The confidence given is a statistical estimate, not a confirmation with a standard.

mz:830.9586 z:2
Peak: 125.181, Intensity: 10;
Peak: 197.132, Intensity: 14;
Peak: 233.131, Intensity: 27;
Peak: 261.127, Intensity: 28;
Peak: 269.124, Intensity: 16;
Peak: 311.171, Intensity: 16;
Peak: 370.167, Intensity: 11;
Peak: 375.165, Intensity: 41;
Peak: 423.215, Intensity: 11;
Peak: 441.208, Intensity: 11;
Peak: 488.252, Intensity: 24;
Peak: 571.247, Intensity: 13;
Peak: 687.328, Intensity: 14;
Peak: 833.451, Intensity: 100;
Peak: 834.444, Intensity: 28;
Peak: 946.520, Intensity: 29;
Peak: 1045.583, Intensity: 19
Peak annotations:
  833.451 y8
  946.520 y9
  261.127 b2
  375.165 b3
  488.252 b4
  311.171 b3-CH4SO
  233.131 a2
  269.124 internal PGN
  441.208 internal PGNTA
Putative peptide: M[+15.9949]INLQVIPGNTAFVK, 90%
Mods: oxidation on M1 | Calculated monoisotopic mass: 1659.9018 Da | Intensity explained: 71% | Residues whose order the peaks leave open: M1-I2, Q5-V6, P8-K15

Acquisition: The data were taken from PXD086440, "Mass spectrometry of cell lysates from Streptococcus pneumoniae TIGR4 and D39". The study's record names Streptococcus pneumoniae TIGR4 and Streptococcus pneumoniae D39. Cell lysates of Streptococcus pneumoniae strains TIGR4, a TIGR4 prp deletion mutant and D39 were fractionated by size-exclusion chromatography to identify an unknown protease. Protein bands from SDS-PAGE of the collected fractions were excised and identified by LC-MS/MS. Enzyme used for proteolysis: trypsin. The spectra come from Q Exactive HF, and fragmentation was by HCD.